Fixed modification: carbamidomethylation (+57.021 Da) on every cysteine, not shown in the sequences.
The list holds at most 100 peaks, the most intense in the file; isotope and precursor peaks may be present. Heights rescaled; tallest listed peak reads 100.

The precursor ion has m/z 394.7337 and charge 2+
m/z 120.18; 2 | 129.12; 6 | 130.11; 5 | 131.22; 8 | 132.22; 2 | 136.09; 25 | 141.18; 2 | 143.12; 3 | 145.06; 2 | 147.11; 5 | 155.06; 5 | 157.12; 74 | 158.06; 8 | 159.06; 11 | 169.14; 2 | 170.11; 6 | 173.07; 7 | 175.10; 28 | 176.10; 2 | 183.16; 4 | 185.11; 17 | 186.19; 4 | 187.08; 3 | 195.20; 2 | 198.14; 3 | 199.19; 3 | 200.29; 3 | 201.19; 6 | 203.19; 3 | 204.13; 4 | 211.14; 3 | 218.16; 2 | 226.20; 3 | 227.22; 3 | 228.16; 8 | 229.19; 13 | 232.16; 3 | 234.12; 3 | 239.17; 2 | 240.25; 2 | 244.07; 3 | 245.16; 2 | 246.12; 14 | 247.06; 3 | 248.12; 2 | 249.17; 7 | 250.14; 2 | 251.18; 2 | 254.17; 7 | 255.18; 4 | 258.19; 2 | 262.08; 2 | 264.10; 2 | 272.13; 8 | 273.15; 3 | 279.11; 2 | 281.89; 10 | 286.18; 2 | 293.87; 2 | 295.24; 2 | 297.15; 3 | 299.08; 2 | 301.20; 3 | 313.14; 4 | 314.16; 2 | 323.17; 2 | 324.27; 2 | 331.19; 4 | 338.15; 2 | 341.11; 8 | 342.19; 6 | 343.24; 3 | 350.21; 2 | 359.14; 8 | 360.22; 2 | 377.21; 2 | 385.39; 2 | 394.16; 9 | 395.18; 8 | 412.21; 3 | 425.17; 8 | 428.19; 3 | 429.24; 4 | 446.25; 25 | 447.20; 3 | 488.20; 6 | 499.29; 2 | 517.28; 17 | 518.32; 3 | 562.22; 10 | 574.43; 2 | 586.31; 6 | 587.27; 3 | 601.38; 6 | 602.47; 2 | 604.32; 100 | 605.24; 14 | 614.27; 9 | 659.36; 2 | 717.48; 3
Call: ALSASLAR (very strong)
Chemical formula: C33H61N11O11
Calculated monoisotopic mass: 787.4552 Da
Precursor mass error: -3.0 ppm
Share of listed intensity explained: 53%
Backbone bonds with an ion: 6 of 7
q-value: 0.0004
Source protein: Pescadillo homolog (PES1, O00541)
Species: Homo sapiens
Peaks accounted for: 157.12 [a2], 175.10 [y1], 185.11 [b2], 228.16 [y2-H2O], 229.19 [y2-NH3], 246.12 [y2], 254.17 [b3-H2O], 272.13 [b3], 341.11 [y3-H2O], 412.21 [b5-H2O], 428.19 [y4-H2O], 429.24 [y4-NH3], 446.25 [y4], 447.20 [y4 isotope], 499.29 [y5-H2O], 517.28 [y5], 518.32 [y5 isotope], 604.32 [y6], 605.24 [y6 isotope], 614.27 [b7], 717.48 [y7]

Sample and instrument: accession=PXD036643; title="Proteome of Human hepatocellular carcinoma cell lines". Organism(s): Homo sapiens. Sample details: run type: fraction series; strain: HCCLM3; material: cultured cells; health: hepatocellular carcinoma; medium: DMEM with 10% fetal bovine serum; extract: whole-cell lysate tryptic peptides, high-pH reversed-phase fractionated; fraction: 4. Digestion protease: trypsin. The instrument was Q Exactive HF, and the fragmentation method was HCD. Fragment tolerance: 0.5 m/z.